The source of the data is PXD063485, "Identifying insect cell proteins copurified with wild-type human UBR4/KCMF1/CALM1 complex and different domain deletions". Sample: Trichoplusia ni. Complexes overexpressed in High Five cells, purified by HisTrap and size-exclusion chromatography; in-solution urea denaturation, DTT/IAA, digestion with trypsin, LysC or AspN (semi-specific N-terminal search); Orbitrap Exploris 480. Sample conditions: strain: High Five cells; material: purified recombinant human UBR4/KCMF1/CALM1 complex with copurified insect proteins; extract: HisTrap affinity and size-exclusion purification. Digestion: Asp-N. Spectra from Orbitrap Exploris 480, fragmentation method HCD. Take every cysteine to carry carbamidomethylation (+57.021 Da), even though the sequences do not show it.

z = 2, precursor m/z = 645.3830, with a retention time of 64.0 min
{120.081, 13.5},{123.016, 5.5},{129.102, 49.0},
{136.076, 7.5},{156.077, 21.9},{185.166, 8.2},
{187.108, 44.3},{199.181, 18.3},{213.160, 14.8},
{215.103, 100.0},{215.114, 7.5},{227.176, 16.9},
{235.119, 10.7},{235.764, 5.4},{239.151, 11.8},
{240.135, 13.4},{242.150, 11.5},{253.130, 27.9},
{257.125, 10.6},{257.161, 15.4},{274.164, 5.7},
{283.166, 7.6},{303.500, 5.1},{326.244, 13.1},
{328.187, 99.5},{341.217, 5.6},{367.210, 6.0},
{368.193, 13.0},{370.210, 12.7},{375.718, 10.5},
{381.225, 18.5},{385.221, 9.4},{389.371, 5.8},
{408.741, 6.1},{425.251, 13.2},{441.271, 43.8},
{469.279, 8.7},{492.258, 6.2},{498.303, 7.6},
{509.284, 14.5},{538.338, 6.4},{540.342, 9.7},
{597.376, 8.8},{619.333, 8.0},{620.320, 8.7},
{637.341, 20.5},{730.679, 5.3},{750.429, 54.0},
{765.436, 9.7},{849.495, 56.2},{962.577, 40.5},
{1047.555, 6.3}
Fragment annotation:
- y1, 156.077
- y2, 253.130
- y3, 381.225
- y4, 509.284
- y5, 637.341
- y6, 750.429
- y6^2, 375.718
- y7, 849.495
- y7^2, 425.251
- y8, 962.577
- y9^2, 538.338
- b2, 215.103
- b3, 328.187
- b4, 441.271
- b5, 540.342
- y2-H2O, 235.119
- y4-NH3, 492.258
- y5-NH3, 620.320
- a2, 187.108
- internal VI-CO, 185.166
- internal II-CO, 199.181
- internal VI, 213.160
- internal II, 227.176
- internal LQ, 242.150
- internal QQ, 257.125
- internal QK, 257.161
- internal VII, 326.244
- internal VLQ, 341.217
- internal LQQ, 370.210
- internal QQK, 385.221
- internal VLQQ, 469.279
- internal LQQK, 498.303
Putative peptide: DVIIVLQQKPH
Confidence in the match: almost certain
PTMs: none | Chemical formula: C59H100N16O16 | Theoretical neutral mass: 1288.7503 Da | Precursor mass error: +0.9 ppm | Intensity explained: 79% | Backbone bonds with an ion: 9 of 10 | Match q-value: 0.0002 | Source protein: DnaJ homolog subfamily A member 2-like (LOC113501015, A0A7E5WAV9) | Taxon: Trichoplusia ni